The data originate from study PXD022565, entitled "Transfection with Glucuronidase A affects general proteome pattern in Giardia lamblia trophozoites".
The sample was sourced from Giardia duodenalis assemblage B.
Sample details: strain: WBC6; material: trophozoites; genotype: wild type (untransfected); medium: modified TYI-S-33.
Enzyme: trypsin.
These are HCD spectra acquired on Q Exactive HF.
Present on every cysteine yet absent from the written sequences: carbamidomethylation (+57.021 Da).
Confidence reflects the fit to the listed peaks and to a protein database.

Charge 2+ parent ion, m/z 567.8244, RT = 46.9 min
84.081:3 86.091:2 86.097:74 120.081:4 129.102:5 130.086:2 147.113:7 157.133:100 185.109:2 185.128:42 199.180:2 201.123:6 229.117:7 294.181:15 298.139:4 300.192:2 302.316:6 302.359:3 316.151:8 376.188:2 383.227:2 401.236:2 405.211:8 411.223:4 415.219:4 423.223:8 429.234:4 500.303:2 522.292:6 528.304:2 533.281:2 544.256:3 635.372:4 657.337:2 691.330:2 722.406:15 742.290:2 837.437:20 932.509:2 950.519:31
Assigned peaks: 147.113 [y1 +K], 294.181 [y2 +F], 423.223 [y3 +E], 522.292 [y4 +V], 635.372 [y5 +L], 722.406 [y6 +S], 837.437 [y7 +D], 950.519 [y8 +L], 185.128 [b2 +AI], 129.102 [y1-H2O], 130.086 [y1-NH3], 405.211 [y3-H2O], 932.509 [y8-H2O], 157.133 [a2], 201.123 [int. SL], 229.117 [int. LD], 298.139 [int. LDS-H2O], 300.192 [int. SLV], 316.151 [int. LDS], 376.188 [int. VEF], 415.219 [int. DSLV], 429.234 [int. ILDS], 84.081 [imm K-NH3], 86.097 [imm L/I], 120.081 [imm F]
What it could be:
1) AILDSLVEFK	0.99
Theoretical neutral mass: 1133.6332 Da
Matched intensity: 91%
Observed mass: 1133.634 Da
Order not fixed by the main ion series: A1-I2